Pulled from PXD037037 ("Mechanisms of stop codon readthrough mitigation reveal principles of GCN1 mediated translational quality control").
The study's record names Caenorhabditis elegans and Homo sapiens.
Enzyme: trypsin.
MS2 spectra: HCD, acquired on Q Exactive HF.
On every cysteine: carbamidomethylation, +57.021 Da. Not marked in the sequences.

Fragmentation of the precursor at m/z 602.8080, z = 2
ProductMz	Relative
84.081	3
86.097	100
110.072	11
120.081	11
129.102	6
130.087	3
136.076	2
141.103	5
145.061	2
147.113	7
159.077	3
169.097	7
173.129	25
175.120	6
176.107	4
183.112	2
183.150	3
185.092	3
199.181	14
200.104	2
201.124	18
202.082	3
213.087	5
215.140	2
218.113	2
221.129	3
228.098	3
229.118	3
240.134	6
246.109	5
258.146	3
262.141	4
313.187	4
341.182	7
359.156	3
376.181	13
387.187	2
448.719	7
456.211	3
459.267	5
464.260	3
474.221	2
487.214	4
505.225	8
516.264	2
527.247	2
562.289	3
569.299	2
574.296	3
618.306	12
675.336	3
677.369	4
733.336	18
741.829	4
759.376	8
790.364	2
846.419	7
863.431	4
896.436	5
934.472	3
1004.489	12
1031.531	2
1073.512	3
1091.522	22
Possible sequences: {"ISGTIDLENDK": "99%"}
Formula: C50H85N13O21 | Taxon: Caenorhabditis elegans
Fragment matches: {"84.081": "imm K-NH3", "86.097": "imm L/I", "129.102": "y1-H2O", "130.087": "y1-NH3", "145.061": "SG internal", "147.113": "y1", "159.077": "GT internal", "173.129": "a2", "183.112": "b2-H2O", "201.124": "b2", "215.140": "TI internal", "228.098": "SGT-H2O internal", "229.118": "ID internal", "240.134": "b3-H2O", "246.109": "SGT internal", "258.146": "b3", "262.141": "y2", "341.182": "b4-H2O", "359.156": "y3-NH3", "376.181": "y3", "387.187": "GTID internal", "487.214": "y4-H2O", "505.225": "y4", "618.306": "y5", "733.336": "y6", "846.419": "y7", "1004.489": "y9", "1073.512": "y10-H2O", "1091.522": "y10"}
Apparently also in the isolation window: LIPDEDGGIHGQDGNIR (3+), giving y1 175.120, y4 459.267, y5 574.296, y7 759.376, y8 896.436